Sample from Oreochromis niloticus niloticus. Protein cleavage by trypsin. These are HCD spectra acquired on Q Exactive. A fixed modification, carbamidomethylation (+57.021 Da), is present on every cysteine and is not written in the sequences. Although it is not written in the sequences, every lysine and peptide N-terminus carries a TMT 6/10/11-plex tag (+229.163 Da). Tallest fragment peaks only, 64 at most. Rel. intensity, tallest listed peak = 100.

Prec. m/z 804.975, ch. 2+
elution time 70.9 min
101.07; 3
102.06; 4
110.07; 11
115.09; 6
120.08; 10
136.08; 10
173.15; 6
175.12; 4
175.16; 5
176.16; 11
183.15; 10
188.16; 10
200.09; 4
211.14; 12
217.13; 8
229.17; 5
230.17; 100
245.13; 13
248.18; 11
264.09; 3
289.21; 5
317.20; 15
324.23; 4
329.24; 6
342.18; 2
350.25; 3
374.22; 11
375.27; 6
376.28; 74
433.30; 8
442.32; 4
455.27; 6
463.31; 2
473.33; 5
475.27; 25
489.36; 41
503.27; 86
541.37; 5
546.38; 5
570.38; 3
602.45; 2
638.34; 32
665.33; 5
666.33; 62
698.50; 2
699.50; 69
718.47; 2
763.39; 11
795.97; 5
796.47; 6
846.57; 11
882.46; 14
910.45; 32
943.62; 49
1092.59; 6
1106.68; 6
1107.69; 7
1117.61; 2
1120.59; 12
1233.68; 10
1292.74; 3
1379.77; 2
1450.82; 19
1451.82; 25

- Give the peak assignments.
  y1+ +K = 376.28, y2+ +I = 489.36, y3+ +I = 602.45, y4+ +P = 699.50, y5+ +F = 846.57, y6+ +P = 943.62, y7+ +Y = 1106.68, y9+ +GE = 1292.74, b1+ +S = 317.20, b2+ +G = 374.22, b3+ +E = 503.27, b4+ +Y = 666.33, b5+ +P = 763.39, b6+ +F = 910.45, b8+ +PI = 1120.59, b9+ +I = 1233.68, a1+ = 289.21, a3+ = 475.27, a4+ = 638.34, a6+ = 882.46, a8+ = 1092.59, parent-H2O++ = 795.97, int(PI-CO) = 183.15, int(PI) = 211.14, int(PF-CO) = 217.13, int(PF) = 245.13, int(PII) = 324.23, int(PFP) = 342.18, int(PFPI) = 455.27, imm E = 102.06, imm F = 120.08, imm Y = 136.08, cleaved tag = 230.17, parent-H2O++ isotope = 796.47, y7+ isotope = 1107.69

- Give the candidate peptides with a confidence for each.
  SGEYPFPIIK
Assignment confidence: 99%

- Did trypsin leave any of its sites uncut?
  None were missed.

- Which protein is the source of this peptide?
  Medium-chain specific acyl-CoA dehydrogenase, mitochondrial (ACADM, A0A669ERA7), residues 77 to 86.

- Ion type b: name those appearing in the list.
  b1, b2, b3, b4, b5, b6, b8 and b9.